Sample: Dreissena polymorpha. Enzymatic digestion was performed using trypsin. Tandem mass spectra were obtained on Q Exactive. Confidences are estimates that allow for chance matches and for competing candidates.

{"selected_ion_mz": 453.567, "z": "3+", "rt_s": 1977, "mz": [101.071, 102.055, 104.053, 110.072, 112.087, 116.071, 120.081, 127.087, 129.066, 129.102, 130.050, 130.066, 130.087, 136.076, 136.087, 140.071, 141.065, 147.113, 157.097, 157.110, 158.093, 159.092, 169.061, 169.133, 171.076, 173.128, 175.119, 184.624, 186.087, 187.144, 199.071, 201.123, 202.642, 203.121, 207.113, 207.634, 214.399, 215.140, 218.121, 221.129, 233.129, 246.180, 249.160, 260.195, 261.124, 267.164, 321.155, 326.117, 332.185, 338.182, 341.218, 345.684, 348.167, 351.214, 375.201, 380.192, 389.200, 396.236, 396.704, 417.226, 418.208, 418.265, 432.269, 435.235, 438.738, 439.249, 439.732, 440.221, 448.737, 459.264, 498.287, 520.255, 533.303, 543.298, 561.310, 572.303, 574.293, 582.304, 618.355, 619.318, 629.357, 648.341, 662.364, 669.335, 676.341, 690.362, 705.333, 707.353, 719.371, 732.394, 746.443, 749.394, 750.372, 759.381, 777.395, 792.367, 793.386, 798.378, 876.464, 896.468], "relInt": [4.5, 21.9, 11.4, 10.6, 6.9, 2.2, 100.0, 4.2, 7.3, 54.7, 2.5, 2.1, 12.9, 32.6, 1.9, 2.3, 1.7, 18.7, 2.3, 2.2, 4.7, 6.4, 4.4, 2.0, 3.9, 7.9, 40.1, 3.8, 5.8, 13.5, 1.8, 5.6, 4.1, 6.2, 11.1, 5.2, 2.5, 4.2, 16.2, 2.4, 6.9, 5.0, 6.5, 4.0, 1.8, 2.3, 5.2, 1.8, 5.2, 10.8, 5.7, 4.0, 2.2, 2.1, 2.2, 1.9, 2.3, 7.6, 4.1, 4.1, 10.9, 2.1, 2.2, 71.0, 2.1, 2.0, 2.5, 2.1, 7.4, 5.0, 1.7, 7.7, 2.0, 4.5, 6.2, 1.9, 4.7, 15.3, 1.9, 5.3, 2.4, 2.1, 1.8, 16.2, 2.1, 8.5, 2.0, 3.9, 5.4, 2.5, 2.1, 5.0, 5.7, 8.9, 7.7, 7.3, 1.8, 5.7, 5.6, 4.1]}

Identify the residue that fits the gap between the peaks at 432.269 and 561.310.
The spacing of 129.041 matches glutamate (E), whose residue mass is 129.043.

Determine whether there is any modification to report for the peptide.
None.

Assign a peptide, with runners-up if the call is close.
RKFEESFPYR, 99%

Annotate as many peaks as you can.
120.081 (immonium F), 435.235 (y3+), 175.119 (y1+), 136.076 (immonium Y), 102.055 (immonium E), 669.335 (y5+), 218.121 (y3++), 582.304 (y4+), 418.208 (y3-NH3+), 338.182 (y2+), 759.381 (b6-H2O+), 690.362 (b5+), 777.395 (b6+), 112.087 (immonium R-NH3), 233.129 (internal PY-CO), 561.310 (b4+), 798.378 (y6+), 207.634 (b3-H2O++), 321.155 (y2-NH3+), 749.394 (a6+), 158.093 (y1-NH3+), 543.298 (b4-H2O+), 417.226 (y3-H2O+), 345.684 (b5++), 389.200 (b6++), 432.269 (b3+), 157.110 (y1-H2O+), 380.192 (b6-H2O++), 662.364 (a5+), 261.124 (internal PY)

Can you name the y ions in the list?
y1, y2, y3, y4, y5 and y6.

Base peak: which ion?
What appears at m/z 120.081 is immonium F, namely the immonium ion of phenylalanine.

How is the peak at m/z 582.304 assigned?
The identity of the m/z 582.304 peak is y4+: the last 4 residues (FPYR), charge 1+.

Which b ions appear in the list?
b3, b4, b5 and b6.